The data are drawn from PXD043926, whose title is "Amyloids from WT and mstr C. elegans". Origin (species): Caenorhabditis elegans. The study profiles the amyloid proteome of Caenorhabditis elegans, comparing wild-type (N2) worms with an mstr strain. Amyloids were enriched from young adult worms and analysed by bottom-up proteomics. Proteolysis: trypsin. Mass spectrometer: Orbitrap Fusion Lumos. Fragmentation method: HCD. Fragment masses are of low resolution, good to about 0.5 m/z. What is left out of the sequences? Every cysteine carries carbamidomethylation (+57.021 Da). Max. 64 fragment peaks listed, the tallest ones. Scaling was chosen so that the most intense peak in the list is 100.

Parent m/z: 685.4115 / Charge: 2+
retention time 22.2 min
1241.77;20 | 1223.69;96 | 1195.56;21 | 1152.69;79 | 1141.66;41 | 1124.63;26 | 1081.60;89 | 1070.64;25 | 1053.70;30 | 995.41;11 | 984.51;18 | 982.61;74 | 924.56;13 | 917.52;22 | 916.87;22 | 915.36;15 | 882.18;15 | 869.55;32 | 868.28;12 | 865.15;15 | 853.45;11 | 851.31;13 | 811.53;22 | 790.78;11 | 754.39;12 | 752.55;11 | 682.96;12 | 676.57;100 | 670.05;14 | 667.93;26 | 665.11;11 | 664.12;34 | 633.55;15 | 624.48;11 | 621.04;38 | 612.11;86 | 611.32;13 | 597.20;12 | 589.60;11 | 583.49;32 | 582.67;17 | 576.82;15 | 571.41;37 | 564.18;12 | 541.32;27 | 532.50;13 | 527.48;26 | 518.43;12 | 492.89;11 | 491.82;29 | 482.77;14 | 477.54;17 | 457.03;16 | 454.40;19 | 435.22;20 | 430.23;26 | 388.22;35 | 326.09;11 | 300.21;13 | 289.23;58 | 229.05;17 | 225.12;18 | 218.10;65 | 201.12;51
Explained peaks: a2 (201.12), y2 (218.10), b2 (229.05), y3 (289.23), b3 (300.21), y4 (388.22), b9^2 (435.22), b11^2 (541.32), y12^2 (571.41), b12^2 (576.82), y13^2 (621.04), prec-H2O^2 (676.57), b9 (869.55), b10 (982.61), y11 (1070.64), b11 (1081.60), y12-NH3 or a12 (1124.63), y12 (1141.66), b12 (1152.69), b13 (1223.69)
Interpretation: EVATAIRGAIVAAK
Probability: 99%
Molecular formula: C60H108N18O18
Precursor mass error: -0.3 ppm
Cleavages seen: 8 of 13
Stretches of unproven order: T4-A9